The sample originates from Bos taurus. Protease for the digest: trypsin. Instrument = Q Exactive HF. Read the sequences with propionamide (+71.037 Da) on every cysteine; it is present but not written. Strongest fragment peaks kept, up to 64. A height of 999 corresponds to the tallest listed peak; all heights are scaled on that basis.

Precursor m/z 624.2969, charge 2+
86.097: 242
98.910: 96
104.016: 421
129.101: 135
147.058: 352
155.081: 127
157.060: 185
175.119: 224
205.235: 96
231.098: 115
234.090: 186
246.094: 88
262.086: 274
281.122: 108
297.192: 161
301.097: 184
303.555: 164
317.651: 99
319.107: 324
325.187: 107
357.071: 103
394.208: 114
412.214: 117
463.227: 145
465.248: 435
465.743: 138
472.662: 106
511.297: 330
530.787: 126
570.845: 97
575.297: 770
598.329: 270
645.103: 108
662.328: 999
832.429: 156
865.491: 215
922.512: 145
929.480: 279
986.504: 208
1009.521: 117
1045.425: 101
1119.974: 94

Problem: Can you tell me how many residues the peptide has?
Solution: Its length is 12 residues.

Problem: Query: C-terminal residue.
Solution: Arginine, R.

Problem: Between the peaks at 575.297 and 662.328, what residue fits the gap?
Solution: The gap is 87.031, which matches serine (S), residue mass 87.032.

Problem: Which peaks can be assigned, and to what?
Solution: 175.119 y(1) +R, 575.297 y(5), 662.328 y(6) +S, 832.429 y(8) +GL, 929.480 y(9) +P, 465.248 y(9)^2+, 986.504 y(10) +G, 262.086 b(2) +CS, 319.107 b(3) +G, 511.297 y(5)-64, 598.329 y(6)-64, 865.491 y(9)-64, 922.512 y(10)-64, 301.097 b(3)-18, 147.058 a(1), 234.090 a(2), 155.081 internal GP, 325.187 internal GPGL, 86.097 immonium L/I

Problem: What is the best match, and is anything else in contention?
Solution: CSGPGLSPGM[Oxidation]VR (0.99)

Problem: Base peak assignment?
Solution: m/z 662.328 is labelled y(6), which refers to the last 6 residues (SPGMVR), charge 1+.

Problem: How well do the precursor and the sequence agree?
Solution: The computed m/z is 624.2972; the error is therefore -0.5 ppm.

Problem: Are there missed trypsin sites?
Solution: Count: 0.

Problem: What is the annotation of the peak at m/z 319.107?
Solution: You are looking at b(3) at m/z 319.107, which corresponds to the first 3 residues (CSG), charge 1+.